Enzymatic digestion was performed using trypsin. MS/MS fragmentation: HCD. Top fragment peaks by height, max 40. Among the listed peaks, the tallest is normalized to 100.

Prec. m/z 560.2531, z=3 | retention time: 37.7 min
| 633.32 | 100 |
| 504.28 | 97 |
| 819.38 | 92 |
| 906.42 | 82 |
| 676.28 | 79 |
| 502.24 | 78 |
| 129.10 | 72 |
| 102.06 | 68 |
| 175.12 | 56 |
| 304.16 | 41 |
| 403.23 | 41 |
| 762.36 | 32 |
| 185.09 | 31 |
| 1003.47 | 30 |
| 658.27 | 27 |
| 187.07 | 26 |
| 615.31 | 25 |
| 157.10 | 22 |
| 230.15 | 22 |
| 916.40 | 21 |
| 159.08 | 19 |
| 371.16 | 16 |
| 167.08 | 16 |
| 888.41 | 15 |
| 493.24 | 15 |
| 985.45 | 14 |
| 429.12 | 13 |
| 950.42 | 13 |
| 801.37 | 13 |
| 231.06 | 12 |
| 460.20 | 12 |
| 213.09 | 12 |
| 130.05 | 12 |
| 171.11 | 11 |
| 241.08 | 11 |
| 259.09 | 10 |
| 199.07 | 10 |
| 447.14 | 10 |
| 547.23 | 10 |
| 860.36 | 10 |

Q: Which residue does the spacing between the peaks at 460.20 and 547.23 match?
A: Between the peaks lies a gap of 87.03, matching serine (S), for which the residue mass is 87.03.

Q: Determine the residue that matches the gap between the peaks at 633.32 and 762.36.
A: Observed difference: 129.04. Matching residue: glutamate (E). Residue mass: 129.04.

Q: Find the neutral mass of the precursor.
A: (m/z − 1.00728) × 3 = 1677.737 Da.

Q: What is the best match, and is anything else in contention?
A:
1. TKDDSEPSGEETVER: very strong, 99%

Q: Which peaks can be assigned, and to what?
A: imm. E 102.06 | int. PS-CO 157.10 | int. GE-CO 159.08 | int. PS-H2O 167.08 | y1 175.12 | int. PS 185.09 | int. GE 187.07 | b2 230.15 | int. DD 231.06 | int. EE-H2O 241.08 | int. EE 259.09 | y2 304.16 | int. EPSG 371.16 | y3 403.23 | int. DDSE 447.14 | b4 460.20 | y9-H2O++ 493.24 | y9++ 502.24 | y4 504.28 | b5 547.23 | y5-H2O 615.31 | y5 633.32 | b6-H2O 658.27 | b6 676.28 | y6 762.36 | y7-H2O 801.37 | y7 819.38 | b8 860.36 | y8-H2O 888.41 | y8 906.42 | y9-H2O 985.45 | y9 1003.47

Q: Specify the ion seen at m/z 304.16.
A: The signal at m/z 304.16 corresponds to y2, namely the last 2 residues (ER), charge 1+.